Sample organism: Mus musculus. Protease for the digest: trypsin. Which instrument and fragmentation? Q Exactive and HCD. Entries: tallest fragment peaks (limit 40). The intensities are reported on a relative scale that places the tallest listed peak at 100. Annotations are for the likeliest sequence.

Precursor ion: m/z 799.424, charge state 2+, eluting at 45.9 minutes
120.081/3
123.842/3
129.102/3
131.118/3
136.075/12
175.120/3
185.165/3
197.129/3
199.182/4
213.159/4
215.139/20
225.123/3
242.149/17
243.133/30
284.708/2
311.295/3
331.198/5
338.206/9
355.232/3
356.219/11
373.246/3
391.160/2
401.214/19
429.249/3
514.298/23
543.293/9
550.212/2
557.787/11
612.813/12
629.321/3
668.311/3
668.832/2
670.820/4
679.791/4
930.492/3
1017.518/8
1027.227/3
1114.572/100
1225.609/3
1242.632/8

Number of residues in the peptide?
It contains 14 residues.

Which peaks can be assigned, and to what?
y10 at 1114.57, b2 at 243.13, y4 at 514.30, a2 at 215.14, y3 at 401.21, internal LQ at 242.15, y11-H2O^2+ at 612.81, b3 at 356.22, y10^2+ at 557.79, b3-H2O at 338.21, y11 at 1242.63, y9 at 1017.52, y1 at 175.12, b2-H2O at 225.12, y11-NH3 at 1225.61, y5 at 629.32, y8 at 930.49, internal LLQ at 355.23

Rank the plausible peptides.
ELLQPSSTLDIPER - near certain, 99%

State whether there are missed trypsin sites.
Count: 0.

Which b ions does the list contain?
b2 and b3.